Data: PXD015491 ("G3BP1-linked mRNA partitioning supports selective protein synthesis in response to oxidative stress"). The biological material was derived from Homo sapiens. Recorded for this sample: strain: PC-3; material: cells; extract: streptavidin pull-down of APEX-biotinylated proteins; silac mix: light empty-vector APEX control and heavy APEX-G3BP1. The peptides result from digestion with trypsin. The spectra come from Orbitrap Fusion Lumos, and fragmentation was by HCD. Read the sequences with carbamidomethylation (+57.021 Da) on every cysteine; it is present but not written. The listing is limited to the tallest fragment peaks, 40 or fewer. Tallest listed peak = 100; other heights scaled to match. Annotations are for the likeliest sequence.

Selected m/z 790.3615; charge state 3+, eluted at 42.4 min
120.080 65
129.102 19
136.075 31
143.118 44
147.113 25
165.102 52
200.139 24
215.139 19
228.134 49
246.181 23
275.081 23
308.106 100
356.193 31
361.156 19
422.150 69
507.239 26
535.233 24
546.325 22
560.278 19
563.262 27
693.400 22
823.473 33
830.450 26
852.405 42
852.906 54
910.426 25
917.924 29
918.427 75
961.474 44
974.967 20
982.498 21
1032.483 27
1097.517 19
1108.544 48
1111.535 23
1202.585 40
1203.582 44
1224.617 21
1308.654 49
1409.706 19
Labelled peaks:
- 147.11: y1
- 246.18: y2
- 546.33: y5
- 693.40: y6
- 830.45: y7
- 1202.59: y10
- 852.41: y16²⁺
- 917.92: y17²⁺
- 308.11: b2
- 422.15: b3
- 535.23: b4
- 129.10: y1-H2O
- 507.24: a4
- 120.08: imm(F)
- 852.91: y16²⁺+i
- 1203.58: y10+i
Interpretation: FCNIMGSSNGVDQEHFSNVVK
Confidence in the match: 0.99
Other contenders: none
Mods: only the fixed ones
Monoisotopic mass: 2368.0576 Da
Precursor mass error: +2.1 ppm
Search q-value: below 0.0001
Taxon: Homo sapiens
Neutral mass: 2368.063 Da
Residues whose order the peaks leave open: F1-C2, G6-V11, D12-E14, S17-V19